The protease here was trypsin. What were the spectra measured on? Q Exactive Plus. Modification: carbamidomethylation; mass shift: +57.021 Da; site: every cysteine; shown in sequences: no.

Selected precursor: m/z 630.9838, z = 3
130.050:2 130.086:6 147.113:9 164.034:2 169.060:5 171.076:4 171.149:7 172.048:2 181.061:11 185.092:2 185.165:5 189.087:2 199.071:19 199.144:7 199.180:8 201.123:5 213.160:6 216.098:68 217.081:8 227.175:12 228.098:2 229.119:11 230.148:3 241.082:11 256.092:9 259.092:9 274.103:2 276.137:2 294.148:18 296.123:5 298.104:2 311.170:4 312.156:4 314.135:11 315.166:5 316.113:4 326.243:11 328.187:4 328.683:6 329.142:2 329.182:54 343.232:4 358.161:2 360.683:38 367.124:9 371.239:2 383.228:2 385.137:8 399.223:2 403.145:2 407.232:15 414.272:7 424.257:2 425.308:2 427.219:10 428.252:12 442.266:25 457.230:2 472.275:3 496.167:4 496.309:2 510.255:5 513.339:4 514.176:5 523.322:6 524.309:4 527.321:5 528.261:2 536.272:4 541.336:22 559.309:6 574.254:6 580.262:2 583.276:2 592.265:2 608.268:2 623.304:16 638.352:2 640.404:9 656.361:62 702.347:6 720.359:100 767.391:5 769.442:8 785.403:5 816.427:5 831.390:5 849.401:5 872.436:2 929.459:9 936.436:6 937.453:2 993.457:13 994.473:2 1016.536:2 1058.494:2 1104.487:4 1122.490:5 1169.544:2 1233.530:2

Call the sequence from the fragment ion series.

With a charge of 3+, the precursor at m/z 630.9838 amounts to 1889.930 Da as a neutral molecule.

Starting from water plus a proton (19.018), the y series reads from the C-terminus:
y1 147.113: +128.095 = K
y2 294.148: +147.035 = M(+15.99)
y3 407.232: +113.084 = L/I
y4 536.272: +129.040 = E
y5 623.304: +87.032 = S
y6 720.359: +97.055 = P
y7 849.401: +129.042 = E
y8 936.436: +87.035 = S
y9 993.457: +57.021 = G
y10 1122.490: +129.033 = E
What is left from the last y ion to MH+: 768.45 = residues not identified by this step

With a proton (1.007) as the starting point, the b ladder from the N-terminus reads:
b2 216.098: +215.091 = a gap that may be N + T, or Q + S (this step gives no order)
b3 329.182: +113.084 = L/I
b4 442.266: +113.084 = L/I
b5 541.336: +99.070 = V
b6 640.404: +99.068 = V
b7 769.442: +129.038 = E

These singly charged ions give only part of the sequence: {215.091}LLVVEEGSEPSELM[Oxidation]K. Leu and Ile weigh the same, so both are written L.

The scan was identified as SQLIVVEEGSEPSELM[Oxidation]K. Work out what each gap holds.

The gap of 215.091 is SQ, calculated 215.091.
Its calculated mass is 1889.929 Da, and the precursor gives 1889.930.

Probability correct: 99%
Assignments:
- 130.086: y1-NH3
- 147.113: y1
- 171.149: VV-CO internal
- 185.092: PS internal
- 185.165: IV-CO internal
- 189.087: SE-CO internal
- 199.071: b2-NH3
- 199.144: VV internal
- 199.180: LI-CO internal
- 201.123: VE-CO internal
- 213.160: IV internal
- 216.098: b2
- 217.081: SE internal
- 227.175: LI internal
- 229.119: VE internal
- 230.148: y2-CH4SO
- 241.082: EE-H2O internal
- 256.092: EGS-H2O internal
- 259.092: EE internal
- 274.103: EGS internal
- 276.137: y2-H2O
- 294.148: y2
- 296.123: SEP-H2O internal
- 298.104: EEG-H2O internal
- 311.170: b3-H2O
- 312.156: y5 2+
- 314.135: SEP internal
- 316.113: EEG internal
- 326.243: LIV internal
- 328.187: VVE internal
- 328.683: y6-CH4SO 2+
- 329.182: b3
- 343.232: y3-CH4SO
- 358.161: VEE internal
- 360.683: y6 2+
- 403.145: EEGS internal
- 407.232: y3
- 414.272: a4
- 424.257: b4-H2O
- 425.308: LIVV internal
- 427.219: PSEL internal
- 442.266: b4
- 457.230: VVEE internal
- 472.275: y4-CH4SO
- 513.339: a5
- 523.322: b5-H2O
- 524.309: b5-NH3
- 536.272: y4
- 541.336: b5
- 559.309: y5-CH4SO
- 574.254: PSELM[Oxidation] internal
- 623.304: y5
- 640.404: b6
- 656.361: y6-CH4SO
- 702.347: y6-H2O
- 720.359: y6
- 769.442: b7
- 785.403: y7-CH4SO
- 831.390: y7-H2O
- 849.401: y7
- 872.436: y8-CH4SO
- 929.459: y9-CH4SO
- 936.436: y8
- 993.457: y9
- 1058.494: y10-CH4SO
- 1104.487: y10-H2O
- 1122.490: y10
- 1233.530: y11-H2O